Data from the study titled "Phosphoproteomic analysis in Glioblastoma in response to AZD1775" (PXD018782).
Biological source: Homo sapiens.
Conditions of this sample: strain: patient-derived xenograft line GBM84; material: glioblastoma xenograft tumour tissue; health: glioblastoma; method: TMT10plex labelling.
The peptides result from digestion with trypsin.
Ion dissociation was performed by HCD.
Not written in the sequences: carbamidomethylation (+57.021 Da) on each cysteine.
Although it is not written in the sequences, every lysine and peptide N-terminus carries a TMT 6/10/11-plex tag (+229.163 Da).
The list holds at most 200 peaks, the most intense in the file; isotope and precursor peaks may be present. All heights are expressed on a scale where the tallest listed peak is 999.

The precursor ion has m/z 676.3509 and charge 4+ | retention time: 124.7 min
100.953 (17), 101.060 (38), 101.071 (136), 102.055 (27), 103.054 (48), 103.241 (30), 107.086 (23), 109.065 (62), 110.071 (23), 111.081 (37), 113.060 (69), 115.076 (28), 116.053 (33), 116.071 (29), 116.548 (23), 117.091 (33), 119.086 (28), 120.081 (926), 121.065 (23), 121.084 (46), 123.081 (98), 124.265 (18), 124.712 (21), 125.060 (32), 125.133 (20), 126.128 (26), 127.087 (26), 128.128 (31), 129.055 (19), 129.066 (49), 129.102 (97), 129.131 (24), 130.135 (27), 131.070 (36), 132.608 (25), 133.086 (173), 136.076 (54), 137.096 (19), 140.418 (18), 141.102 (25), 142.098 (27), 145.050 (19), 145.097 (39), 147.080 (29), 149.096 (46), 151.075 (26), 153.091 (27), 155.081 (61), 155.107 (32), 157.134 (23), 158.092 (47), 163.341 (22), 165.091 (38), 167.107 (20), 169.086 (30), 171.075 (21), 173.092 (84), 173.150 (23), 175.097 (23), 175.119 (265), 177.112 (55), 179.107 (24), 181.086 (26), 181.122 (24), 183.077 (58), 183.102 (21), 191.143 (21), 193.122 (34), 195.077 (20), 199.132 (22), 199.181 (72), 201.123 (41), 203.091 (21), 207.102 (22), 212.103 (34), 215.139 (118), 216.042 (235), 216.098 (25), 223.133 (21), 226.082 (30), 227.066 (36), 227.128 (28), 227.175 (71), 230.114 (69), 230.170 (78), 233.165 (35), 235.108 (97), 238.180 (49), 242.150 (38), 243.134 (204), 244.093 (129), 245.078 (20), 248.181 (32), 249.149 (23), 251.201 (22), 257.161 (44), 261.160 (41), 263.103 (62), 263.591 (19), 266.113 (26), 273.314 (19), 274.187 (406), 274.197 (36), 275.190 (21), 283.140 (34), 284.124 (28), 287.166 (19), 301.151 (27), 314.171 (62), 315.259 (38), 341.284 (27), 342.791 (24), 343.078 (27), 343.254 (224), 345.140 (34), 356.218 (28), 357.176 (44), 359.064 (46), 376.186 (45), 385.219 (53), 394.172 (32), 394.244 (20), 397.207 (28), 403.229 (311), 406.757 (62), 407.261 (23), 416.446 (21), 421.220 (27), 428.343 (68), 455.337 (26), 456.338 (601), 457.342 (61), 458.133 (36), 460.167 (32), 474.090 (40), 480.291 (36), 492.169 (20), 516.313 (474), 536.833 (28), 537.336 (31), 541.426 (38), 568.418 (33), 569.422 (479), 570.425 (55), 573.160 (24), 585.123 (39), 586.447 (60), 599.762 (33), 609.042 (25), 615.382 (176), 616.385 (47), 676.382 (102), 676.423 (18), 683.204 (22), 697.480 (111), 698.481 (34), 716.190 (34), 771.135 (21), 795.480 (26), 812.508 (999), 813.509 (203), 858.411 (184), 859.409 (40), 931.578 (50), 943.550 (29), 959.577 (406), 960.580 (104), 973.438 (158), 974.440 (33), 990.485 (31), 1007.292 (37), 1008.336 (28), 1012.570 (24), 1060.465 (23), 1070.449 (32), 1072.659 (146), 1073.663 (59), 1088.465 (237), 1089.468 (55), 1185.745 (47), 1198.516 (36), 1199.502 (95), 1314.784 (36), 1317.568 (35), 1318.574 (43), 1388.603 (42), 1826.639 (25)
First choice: LIIQDFILEATQDDY[Phospho]VLEVR (confidence 0.99)
Modifications: phosphorylation on Y15
Intensity explained: 74%
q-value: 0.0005
Protein match: Receptor-type tyrosine-protein phosphatase zeta (PTPRZ1, P23471)
Location: 2165-2184
Neutral mass: 2701.374 Da
Assigned peaks: Q immonium = 101.07, E immonium = 102.06, F immonium = 120.08, F immonium isotope = 121.08, reporter = 126.13, reporter = 128.13, reporter = 129.13, reporter = 130.14, Y immonium = 136.08, internal AT-CO = 145.10, internal AT-H2O = 155.08, y1-NH3 = 158.09, internal AT = 173.09, y1 = 175.12, internal II-CO = 199.18, internal TQ-H2O = 212.10, internal LE-CO = 215.14, Y(ph) immonium = 216.04, internal QD-CO = 216.10, internal II = 227.18, internal TQ = 230.11, whole tag = 230.17, internal FI-CO = 233.17, internal DF-CO = 235.11, internal IQ = 242.15, internal LE = 243.13, internal QD = 244.09, y2-NH3 = 257.16, internal FI = 261.16, internal DF = 263.10, y2 = 274.19, y2 isotope = 275.19, internal ATQ-H2O = 283.14, internal ATQ = 301.15, internal LEA = 314.17, a1 = 315.26, b1 = 343.25, internal TQD = 345.14, internal ILE = 356.22, internal IQD = 357.18, internal DY[Phospho] = 359.06, internal DFI = 376.19, y3-H2O = 385.22, y3 = 403.23, a2 = 428.34, b2 = 456.34, b2 isotope = 457.34, internal DY[Phospho]V = 458.13, internal TQDD = 460.17, internal DDY[Phospho] = 474.09, y4 = 516.31, a3 = 541.43, b3 = 569.42, b3 isotope = 570.43, internal DDY[Phospho]V = 573.16, y9-H2O^2 = 599.76, y5 = 615.38, y5 isotope = 616.39, b4 = 697.48, b4 isotope = 698.48, b5-NH3 = 795.48, b5 = 812.51, b5 isotope = 813.51, y6 = 858.41, y6 isotope = 859.41, a6 = 931.58, b6 = 959.58, b6 isotope = 960.58, y7 = 973.44, y7 isotope = 974.44, y8-H2O = 1070.45, b7 = 1072.66, b7 isotope = 1073.66, y8 = 1088.47, y8 isotope = 1089.47, b8 = 1185.75, y9-H2O = 1198.52, y9-NH3 = 1199.50, b9 = 1314.78, y10 = 1317.57, y10 isotope = 1318.57, y11 = 1388.60